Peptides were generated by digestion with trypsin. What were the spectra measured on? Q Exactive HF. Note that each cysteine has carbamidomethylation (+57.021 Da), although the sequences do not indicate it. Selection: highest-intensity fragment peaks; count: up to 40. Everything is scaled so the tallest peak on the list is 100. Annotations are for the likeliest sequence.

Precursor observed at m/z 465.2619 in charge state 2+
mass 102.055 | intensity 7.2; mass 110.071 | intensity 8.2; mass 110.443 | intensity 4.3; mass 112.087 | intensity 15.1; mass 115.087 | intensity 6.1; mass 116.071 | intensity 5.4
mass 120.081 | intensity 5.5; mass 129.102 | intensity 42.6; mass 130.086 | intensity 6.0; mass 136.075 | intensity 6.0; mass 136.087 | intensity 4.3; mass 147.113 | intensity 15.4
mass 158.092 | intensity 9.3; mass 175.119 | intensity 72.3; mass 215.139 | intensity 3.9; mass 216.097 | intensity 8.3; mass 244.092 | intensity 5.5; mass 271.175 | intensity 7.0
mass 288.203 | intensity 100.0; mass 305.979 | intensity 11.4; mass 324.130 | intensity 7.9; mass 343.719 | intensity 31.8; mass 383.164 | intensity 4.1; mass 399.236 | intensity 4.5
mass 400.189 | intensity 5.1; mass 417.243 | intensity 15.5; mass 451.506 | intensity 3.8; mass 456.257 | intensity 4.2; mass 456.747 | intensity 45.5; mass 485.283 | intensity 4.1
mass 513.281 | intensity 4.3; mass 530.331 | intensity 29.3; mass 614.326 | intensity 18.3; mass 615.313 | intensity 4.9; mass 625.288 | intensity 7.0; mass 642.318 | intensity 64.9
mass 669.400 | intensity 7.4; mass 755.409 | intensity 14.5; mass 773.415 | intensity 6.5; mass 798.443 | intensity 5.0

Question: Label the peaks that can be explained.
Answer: 175.119 (y1), 288.203 (y2), 417.243 (y3), 530.331 (y4), 343.719 (y5 2+), 244.092 (b2), 400.189 (b3), 513.281 (b4), 642.318 (b5), 755.409 (b6), 158.092 (y1-NH3), 271.175 (y2-NH3), 399.236 (y3-H2O), 669.400 (y5-NH3), 798.443 (y6-NH3), 383.164 (b3-NH3), 625.288 (b5-NH3), 216.097 (a2), 485.283 (a4), 614.326 (a5), 456.257 (parent-H2O 2+), 456.747 (parent-NH3 2+), 102.055 (immonium E), 112.087 (immonium R-NH3)

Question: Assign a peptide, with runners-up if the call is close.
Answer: NERLELR [0.98]

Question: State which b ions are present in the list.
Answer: b2, b3, b4, b5 and b6.

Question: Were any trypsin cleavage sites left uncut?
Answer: 1, C-terminal to R3.

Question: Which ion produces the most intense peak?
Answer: m/z: 288.203 | Ion: y2 | Description: the last 2 residues (LR), charge 1+